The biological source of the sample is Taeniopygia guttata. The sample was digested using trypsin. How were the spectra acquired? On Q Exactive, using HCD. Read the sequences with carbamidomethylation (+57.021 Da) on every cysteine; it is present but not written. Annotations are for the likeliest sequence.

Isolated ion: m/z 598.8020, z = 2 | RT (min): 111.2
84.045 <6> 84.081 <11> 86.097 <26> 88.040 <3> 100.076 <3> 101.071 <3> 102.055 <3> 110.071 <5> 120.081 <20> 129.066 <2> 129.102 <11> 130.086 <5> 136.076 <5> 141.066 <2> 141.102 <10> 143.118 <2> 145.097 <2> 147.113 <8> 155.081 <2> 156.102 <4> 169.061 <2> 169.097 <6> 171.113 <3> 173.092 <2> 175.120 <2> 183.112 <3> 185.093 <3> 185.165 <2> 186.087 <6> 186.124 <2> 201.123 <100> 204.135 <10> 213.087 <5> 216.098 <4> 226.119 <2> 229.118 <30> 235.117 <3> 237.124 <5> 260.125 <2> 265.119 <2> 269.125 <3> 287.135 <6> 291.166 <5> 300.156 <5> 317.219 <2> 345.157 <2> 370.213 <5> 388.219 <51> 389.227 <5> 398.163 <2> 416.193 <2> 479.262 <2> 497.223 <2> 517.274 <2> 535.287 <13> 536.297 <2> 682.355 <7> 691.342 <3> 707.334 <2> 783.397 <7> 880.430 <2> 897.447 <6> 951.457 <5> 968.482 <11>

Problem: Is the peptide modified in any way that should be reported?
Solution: No, none to report.

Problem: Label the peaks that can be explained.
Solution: [(201.12, "a2"), (388.22, "y4"), (229.12, "b2"), (86.10, "immonium L/I"), (120.08, "immonium F"), (535.29, "y5"), (968.48, "y9"), (84.08, "immonium K-NH3"), (129.10, "y1-H2O"), (204.14, "y2"), (147.11, "y1"), (682.36, "y6"), (783.40, "y7"), (186.09, "int(AN)"), (897.45, "y8"), (287.14, "int(ANT)"), (291.17, "y3"), (130.09, "y1-NH3"), (951.46, "y9-NH3"), (300.16, "b3"), (370.21, "y4-H2O"), (216.10, "int(NT)"), (88.04, "a1"), (185.09, "int(PS)"), (269.13, "int(ANT-H2O)"), (186.12, "y2-H2O"), (517.27, "y5-H2O")]

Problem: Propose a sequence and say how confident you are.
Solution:
1. DIANTFFPSGK - almost certain

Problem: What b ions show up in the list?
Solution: b2 and b3.